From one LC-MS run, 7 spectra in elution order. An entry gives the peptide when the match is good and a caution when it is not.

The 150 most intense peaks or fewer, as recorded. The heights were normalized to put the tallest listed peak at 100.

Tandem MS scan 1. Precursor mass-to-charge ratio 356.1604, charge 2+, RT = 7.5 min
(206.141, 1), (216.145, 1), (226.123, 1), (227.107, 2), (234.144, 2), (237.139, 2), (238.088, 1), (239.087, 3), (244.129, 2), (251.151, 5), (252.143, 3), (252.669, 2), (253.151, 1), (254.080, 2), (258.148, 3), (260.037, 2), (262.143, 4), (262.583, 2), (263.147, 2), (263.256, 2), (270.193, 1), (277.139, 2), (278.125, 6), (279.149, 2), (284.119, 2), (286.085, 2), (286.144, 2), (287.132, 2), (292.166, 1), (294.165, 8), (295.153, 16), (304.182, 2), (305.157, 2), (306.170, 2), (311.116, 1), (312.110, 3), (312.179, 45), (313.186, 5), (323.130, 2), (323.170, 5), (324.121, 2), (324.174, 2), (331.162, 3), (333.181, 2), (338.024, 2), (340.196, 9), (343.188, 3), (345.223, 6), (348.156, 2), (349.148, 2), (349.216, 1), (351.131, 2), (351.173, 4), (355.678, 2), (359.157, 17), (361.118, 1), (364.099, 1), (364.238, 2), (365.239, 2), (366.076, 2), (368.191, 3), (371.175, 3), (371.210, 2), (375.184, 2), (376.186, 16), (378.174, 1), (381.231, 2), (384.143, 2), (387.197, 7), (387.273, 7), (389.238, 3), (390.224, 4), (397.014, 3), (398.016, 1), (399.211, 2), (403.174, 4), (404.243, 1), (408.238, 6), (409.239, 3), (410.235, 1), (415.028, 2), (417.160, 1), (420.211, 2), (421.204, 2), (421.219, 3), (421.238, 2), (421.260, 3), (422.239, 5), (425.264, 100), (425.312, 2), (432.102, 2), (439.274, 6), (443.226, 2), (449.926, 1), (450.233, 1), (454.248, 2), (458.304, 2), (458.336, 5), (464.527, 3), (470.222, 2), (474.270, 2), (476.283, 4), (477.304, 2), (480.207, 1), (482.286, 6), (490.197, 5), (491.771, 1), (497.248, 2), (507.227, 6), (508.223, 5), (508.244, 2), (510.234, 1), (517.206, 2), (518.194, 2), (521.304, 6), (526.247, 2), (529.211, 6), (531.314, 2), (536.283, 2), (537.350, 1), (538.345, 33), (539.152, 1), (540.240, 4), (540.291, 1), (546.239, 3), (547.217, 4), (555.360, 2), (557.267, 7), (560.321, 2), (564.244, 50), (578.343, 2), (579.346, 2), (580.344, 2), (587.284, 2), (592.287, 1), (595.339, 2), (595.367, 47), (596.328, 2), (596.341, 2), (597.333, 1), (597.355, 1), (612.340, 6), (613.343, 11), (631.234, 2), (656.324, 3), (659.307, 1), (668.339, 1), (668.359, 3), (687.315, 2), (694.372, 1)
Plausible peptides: unassigned

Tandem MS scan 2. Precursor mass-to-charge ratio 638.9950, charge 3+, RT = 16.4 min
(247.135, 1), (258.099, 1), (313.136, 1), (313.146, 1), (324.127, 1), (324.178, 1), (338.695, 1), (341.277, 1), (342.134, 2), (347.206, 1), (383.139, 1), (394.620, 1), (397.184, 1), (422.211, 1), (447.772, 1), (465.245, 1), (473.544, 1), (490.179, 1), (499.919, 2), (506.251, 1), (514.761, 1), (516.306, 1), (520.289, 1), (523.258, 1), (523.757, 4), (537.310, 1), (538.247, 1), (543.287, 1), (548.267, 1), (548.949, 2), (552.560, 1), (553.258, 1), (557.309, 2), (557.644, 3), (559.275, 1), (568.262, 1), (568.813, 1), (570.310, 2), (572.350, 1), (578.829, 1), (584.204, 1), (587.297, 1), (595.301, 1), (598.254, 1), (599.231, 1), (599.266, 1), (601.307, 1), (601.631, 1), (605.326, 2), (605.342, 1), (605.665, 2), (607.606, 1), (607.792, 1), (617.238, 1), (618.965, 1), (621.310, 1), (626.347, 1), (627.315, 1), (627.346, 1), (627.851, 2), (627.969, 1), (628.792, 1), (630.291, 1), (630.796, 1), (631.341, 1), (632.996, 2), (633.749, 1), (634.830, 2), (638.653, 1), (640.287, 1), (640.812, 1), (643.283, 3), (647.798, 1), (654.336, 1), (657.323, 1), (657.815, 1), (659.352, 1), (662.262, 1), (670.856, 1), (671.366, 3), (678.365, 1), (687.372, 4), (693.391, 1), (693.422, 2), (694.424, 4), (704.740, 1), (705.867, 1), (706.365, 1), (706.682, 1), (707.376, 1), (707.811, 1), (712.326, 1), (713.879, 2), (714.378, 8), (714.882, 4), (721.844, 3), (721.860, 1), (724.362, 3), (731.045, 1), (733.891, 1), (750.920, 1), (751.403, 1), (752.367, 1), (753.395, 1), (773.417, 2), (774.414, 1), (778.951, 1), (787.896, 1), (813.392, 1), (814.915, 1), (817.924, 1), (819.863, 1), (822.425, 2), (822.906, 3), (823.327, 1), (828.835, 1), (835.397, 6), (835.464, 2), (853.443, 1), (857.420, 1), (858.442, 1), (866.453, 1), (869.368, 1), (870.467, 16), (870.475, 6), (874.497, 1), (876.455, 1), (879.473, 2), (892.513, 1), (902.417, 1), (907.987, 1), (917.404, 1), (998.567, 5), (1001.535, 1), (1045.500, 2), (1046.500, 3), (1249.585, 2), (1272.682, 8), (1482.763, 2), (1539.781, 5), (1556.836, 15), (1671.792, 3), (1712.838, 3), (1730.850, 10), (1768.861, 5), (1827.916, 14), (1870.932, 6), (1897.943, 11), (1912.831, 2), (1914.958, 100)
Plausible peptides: {"SPSSESSPQHPTPPARPR": 0.35}
Fragment annotation: 1827.916: y17; 1730.850: y16; 714.378: y13^2+; 1539.781: y14-NH3; 714.882: y13^2+ isotope; 1712.838: y16-H2O; 693.422: y6; 570.310: y10-NH3^2+; 822.425: y15^2+; 662.262: b7; 578.829: y10^2+; 347.206: y6^2+; 813.392: b16-H2O^2+; 857.420: y16-NH3^2+; 706.365: y13-NH3^2+ isotope; 874.497: y8-NH3; 670.856: y12^2+; 338.695: y6-NH3^2+; 705.867: y13-NH3^2+; 627.346: y11^2+; 869.368: b9-H2O

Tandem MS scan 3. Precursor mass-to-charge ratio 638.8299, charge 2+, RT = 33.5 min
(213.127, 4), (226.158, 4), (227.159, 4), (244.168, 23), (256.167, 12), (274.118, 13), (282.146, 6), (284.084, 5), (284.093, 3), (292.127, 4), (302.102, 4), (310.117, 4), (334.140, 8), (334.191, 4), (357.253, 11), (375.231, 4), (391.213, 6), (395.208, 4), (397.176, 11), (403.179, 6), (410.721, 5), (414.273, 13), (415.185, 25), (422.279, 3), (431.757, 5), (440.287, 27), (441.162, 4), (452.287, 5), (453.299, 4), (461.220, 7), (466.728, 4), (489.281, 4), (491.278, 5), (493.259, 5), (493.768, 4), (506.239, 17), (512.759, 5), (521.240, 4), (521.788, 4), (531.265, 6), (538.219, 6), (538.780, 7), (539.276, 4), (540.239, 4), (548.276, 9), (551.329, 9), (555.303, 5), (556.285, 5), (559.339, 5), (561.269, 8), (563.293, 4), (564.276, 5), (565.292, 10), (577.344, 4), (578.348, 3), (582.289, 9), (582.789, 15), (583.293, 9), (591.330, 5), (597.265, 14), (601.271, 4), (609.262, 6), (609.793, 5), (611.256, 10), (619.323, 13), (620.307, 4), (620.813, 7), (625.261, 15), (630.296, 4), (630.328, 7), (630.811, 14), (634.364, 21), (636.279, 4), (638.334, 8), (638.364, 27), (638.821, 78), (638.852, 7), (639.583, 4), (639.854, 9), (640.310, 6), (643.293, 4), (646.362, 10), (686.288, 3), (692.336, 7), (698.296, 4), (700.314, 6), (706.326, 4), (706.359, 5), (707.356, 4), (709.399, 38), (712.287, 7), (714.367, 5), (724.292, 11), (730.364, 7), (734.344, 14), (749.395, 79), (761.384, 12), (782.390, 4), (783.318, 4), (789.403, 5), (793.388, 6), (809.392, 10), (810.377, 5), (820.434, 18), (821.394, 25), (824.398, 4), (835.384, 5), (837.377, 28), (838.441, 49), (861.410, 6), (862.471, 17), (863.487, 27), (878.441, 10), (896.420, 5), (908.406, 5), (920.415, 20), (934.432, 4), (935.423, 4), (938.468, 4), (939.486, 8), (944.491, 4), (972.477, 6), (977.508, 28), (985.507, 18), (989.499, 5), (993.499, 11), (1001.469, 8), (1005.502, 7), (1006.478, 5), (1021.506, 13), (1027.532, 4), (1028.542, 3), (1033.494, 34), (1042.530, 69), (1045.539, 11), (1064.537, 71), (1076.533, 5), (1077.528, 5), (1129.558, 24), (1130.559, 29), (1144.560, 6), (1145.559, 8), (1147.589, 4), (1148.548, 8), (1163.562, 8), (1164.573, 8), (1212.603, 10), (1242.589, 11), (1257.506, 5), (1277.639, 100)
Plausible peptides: {"FSGFEASHGPIK": 0.90}
Fragment annotation: 638.821: parent^2+; 1042.530: y10; 838.441: y8; 709.399: y7; 1130.559: y11 isotope; 1129.558: y11; 820.434: y8-H2O; 985.507: y9; 414.273: y4; 274.118: b3-H2O; 357.253: y3; 565.292: y11^2+; 551.329: y5; 334.140: GFE internal; 556.285: y11-H2O^2+; 512.759: y10-H2O^2+; 410.721: y8-H2O^2+; 493.259: y9^2+; 292.127: b3

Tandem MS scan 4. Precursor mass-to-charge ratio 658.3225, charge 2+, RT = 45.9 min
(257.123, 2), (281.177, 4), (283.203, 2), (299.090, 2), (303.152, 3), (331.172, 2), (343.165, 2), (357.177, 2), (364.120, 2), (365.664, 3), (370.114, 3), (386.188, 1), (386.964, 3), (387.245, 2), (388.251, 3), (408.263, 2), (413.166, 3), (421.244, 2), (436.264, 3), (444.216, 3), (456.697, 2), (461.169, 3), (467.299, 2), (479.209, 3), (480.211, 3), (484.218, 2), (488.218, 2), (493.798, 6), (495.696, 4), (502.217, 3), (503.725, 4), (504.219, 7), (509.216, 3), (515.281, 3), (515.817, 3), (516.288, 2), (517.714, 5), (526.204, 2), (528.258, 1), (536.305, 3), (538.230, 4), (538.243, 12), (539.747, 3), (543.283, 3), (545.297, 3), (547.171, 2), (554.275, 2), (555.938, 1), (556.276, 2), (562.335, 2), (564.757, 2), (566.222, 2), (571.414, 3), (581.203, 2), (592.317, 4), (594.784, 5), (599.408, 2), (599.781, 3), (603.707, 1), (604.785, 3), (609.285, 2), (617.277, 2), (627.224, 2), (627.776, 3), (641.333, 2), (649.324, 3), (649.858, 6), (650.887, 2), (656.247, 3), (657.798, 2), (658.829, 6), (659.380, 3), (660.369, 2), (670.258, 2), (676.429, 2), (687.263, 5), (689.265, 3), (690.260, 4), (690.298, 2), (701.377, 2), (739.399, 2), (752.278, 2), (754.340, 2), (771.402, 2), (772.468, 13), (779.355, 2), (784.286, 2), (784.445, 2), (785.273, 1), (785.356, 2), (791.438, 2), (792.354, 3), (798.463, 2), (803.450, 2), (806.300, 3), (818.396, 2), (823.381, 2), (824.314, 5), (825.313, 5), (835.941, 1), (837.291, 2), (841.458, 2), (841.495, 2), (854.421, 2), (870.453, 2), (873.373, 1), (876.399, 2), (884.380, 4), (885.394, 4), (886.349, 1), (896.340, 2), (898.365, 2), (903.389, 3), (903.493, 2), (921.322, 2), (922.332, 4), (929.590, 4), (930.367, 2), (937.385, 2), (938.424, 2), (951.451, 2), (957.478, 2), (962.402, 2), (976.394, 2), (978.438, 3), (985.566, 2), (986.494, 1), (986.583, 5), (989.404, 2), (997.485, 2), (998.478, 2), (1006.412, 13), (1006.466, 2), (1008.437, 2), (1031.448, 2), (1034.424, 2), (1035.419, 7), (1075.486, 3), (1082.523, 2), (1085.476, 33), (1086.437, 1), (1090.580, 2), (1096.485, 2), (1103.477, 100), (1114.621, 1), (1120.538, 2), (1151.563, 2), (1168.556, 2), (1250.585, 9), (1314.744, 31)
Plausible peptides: not identified

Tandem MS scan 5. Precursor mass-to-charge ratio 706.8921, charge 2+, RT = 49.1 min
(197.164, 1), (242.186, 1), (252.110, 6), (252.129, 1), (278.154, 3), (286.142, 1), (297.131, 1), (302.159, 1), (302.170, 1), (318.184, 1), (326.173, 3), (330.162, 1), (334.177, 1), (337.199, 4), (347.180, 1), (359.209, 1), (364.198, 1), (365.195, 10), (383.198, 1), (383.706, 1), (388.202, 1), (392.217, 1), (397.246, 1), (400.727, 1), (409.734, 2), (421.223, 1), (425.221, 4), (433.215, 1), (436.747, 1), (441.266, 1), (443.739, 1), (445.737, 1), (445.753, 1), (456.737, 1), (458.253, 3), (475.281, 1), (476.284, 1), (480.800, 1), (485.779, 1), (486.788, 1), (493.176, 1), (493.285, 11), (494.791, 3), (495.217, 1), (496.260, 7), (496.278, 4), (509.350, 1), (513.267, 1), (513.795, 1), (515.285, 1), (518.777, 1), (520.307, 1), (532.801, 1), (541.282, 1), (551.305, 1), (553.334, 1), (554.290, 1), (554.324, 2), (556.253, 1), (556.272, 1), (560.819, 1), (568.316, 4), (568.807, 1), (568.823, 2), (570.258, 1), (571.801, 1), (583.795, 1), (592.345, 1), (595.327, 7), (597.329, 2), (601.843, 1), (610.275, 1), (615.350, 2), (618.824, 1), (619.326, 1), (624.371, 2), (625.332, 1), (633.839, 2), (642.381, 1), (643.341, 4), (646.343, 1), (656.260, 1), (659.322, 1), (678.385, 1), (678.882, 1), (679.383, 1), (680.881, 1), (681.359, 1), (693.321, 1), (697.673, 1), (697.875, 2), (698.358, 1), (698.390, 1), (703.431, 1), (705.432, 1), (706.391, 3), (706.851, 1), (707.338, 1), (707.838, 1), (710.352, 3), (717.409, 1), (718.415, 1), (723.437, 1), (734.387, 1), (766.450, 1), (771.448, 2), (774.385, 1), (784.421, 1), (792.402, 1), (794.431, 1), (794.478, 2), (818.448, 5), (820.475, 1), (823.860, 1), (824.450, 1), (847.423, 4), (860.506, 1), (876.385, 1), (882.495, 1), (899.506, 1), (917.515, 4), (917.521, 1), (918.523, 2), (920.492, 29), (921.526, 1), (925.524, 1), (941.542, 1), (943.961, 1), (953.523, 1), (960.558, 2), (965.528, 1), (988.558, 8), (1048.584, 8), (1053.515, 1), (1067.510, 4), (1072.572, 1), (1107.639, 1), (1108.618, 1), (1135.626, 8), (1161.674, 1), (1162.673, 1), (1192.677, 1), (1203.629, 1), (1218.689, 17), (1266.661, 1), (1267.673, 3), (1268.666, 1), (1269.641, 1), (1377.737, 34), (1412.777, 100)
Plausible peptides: none found

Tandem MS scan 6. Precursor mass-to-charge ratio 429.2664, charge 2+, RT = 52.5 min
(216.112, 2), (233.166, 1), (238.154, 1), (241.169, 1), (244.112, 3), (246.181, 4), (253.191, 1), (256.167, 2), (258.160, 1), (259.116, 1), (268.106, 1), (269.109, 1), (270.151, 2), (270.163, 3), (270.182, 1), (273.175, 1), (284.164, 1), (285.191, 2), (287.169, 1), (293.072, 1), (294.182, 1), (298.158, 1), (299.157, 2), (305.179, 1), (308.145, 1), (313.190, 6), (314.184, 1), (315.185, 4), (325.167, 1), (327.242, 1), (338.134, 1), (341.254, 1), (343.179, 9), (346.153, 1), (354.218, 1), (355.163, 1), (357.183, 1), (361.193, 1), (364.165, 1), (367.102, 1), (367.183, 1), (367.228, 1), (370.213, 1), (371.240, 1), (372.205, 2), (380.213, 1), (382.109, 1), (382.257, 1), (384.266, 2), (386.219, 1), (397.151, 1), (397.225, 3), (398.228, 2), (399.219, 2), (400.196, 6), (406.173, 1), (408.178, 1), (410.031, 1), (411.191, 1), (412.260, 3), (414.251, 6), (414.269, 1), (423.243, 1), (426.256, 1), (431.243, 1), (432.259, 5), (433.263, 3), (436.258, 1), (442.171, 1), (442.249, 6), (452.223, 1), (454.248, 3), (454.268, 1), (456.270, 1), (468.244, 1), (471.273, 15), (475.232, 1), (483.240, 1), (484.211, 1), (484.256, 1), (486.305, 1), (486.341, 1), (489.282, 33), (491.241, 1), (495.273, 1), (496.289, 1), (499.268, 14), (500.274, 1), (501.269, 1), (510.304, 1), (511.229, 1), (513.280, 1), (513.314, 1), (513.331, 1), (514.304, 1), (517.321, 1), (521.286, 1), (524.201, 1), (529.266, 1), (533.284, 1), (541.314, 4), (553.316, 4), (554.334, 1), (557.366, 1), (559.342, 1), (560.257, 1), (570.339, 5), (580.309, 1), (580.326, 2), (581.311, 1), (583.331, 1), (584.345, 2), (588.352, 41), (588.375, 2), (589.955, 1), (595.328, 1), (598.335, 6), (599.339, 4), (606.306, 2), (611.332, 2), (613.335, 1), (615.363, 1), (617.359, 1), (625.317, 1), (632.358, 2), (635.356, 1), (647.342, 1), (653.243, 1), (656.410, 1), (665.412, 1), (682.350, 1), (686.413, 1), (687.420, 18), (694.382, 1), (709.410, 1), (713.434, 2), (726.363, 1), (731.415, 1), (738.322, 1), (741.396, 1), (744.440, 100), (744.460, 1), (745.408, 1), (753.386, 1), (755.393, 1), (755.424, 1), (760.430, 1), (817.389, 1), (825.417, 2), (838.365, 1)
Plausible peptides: {"IGVVGWVK": 0.98}
Fragment annotation: 744.440: y7; 588.352: y5; 489.282: y4; 687.420: y6; 471.273: y4-H2O; 343.179: VGW internal; 414.251: y3-H2O; 432.259: y3; 246.181: y2; 433.263: y3 isotope; 256.167: GVV internal; 270.182: b3

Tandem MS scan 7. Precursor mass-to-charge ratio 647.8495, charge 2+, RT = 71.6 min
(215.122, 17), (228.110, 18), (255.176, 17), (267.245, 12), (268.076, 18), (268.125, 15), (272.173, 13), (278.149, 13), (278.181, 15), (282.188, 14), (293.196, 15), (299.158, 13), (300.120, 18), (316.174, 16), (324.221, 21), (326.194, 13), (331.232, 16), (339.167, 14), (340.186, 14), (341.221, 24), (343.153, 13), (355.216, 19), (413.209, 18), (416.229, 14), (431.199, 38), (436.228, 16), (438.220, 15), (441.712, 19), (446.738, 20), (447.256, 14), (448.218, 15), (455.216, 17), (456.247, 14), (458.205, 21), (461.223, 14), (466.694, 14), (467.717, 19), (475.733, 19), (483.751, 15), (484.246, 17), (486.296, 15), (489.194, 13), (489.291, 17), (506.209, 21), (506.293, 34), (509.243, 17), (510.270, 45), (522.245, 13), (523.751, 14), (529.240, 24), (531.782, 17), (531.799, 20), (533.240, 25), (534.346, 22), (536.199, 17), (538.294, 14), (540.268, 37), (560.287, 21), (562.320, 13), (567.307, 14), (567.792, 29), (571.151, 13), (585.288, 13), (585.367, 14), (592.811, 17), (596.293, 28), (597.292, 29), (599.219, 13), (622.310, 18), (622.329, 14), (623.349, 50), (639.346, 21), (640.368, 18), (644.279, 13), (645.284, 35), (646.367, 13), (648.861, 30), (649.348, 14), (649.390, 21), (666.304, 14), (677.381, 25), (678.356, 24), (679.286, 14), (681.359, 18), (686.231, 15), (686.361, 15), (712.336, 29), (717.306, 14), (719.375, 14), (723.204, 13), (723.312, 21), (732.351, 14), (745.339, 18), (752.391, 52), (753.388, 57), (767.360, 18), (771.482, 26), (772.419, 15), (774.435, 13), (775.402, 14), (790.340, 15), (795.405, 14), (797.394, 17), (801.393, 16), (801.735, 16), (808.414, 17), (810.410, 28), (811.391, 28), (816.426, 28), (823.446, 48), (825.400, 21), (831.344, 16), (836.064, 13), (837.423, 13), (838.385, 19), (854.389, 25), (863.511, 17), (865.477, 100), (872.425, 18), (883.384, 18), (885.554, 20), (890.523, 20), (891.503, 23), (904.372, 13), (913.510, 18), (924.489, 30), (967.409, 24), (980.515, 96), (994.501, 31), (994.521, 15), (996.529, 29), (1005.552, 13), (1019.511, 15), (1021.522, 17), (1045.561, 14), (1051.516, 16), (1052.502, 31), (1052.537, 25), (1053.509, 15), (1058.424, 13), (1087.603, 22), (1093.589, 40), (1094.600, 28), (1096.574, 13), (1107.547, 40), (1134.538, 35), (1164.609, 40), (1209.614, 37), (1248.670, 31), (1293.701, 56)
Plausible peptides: none found

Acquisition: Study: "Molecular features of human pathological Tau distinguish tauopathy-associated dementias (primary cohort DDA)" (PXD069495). Sample from Homo sapiens. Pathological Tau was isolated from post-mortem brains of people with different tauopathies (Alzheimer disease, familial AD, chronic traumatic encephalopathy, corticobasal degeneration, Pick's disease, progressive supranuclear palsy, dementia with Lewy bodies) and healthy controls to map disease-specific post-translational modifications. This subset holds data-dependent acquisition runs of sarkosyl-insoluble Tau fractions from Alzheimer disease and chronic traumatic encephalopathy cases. Experimental condition: material: cerebral cortex; clinical group: chronic traumatic encephalopathy; extract: sarkosyl-insoluble fraction. Enzyme used for proteolysis: trypsin. Acquisition instrument: timsTOF Pro.